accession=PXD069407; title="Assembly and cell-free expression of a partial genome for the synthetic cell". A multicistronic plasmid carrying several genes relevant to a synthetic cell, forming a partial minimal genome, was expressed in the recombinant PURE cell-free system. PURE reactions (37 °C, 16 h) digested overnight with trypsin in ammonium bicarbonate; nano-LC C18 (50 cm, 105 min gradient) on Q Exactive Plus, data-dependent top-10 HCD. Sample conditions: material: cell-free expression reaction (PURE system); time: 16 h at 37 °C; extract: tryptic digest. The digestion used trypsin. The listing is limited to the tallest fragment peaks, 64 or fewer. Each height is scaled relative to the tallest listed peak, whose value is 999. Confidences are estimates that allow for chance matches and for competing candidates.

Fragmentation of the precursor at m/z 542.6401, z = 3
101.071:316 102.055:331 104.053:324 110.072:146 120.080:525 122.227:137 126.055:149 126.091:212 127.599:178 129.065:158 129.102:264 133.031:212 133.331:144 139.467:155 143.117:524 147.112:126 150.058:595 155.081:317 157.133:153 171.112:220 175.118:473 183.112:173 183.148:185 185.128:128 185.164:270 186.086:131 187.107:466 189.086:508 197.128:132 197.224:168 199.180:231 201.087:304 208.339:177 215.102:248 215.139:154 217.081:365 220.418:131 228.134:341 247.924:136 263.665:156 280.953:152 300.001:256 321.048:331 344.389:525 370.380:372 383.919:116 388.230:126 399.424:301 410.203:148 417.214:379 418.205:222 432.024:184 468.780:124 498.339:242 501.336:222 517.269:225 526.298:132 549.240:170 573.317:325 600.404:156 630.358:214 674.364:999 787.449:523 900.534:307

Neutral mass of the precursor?
1624.898 Da [(m/z − 1.00728) × 3].

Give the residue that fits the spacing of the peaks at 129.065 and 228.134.
Between the peaks lies a gap of 99.069, matching valine (V), for which the residue mass is 99.068.

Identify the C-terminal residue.
The residue is methionine (M).

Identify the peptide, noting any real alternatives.
  GAVQGIAELITRPGLM - almost certain

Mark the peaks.
a2 = 101.071, imm. E = 102.055, imm. M = 104.053, b2 = 129.065, y1 = 150.058, b3 = 228.134, y4 = 417.214, b6 = 526.298, y5 = 573.317, y6 = 674.364, y7 = 787.449, y8 = 900.534

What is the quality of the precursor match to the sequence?
Using the theoretical m/z of 542.6396, one obtains an error of +0.9 ppm.

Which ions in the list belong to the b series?
b2, b3 and b6.